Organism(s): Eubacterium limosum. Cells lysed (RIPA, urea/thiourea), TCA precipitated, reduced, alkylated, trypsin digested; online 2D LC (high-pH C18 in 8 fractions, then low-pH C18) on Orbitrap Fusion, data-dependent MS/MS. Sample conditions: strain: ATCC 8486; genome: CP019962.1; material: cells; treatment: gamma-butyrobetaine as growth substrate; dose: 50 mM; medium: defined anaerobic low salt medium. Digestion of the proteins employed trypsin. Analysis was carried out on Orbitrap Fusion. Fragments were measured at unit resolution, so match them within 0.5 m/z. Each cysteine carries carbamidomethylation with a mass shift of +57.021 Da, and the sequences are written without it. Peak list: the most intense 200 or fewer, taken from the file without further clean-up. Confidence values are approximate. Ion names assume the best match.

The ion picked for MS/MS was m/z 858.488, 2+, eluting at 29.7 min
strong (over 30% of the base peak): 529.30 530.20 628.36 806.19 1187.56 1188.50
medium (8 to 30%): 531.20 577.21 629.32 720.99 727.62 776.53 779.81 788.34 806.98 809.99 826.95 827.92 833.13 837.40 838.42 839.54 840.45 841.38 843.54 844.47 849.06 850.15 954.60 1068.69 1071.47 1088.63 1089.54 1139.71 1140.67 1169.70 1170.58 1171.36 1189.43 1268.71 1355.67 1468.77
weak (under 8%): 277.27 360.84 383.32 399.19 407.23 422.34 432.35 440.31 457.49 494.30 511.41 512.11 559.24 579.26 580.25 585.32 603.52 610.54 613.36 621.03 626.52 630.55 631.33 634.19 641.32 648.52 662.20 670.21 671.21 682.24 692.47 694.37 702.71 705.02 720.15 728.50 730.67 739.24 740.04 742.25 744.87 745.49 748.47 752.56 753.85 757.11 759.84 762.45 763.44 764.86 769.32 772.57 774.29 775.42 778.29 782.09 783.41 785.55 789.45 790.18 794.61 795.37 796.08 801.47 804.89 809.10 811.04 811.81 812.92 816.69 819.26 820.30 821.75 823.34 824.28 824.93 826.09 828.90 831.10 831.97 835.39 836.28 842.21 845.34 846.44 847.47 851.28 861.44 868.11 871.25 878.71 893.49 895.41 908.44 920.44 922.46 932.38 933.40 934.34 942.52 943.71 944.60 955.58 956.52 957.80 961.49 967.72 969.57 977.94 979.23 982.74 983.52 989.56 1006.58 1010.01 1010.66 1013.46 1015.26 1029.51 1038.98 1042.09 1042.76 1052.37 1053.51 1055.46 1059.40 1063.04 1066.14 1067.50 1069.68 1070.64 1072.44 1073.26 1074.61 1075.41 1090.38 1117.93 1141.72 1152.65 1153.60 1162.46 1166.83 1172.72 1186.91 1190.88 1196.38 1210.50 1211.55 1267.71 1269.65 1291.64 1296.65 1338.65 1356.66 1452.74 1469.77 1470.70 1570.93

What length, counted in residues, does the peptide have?
17 residues.

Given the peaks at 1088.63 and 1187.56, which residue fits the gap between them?
Observed difference: 98.93. Matching residue: valine (V). Residue mass: 99.07.

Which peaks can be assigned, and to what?
y5+ (529.30), y6+ (628.36), y7+ (727.62), y9+ (954.60), y10+ (1068.69), y11+ (1139.71), b6+ (577.21), b8+ (762.45), b10+ (989.56), b11+ (1088.63), b12+ (1187.56), b14+ (1355.67), b15+ (1468.77), y8-NH3+ (838.42), b6-H2O+ (559.24), b9-NH3+ (844.47), b11-H2O+ (1070.64), b11-NH3+ (1071.47), b12-H2O+ (1169.70), b12-NH3+ (1170.58), y5+ 13C (530.20), y6+ 13C (629.32), y7+ 13C (728.50), b8+ 13C (763.44), b9-NH3+ 13C (845.34), y9+ 13C (955.58), y10+ 13C (1069.68), b11-NH3+ 13C (1072.44), b11+ 13C (1089.54), b12+ 13C (1188.50), b14+ 13C (1356.66), b15+ 13C (1469.77)

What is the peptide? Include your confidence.
LYTAGAANVQVVPAITK (99%)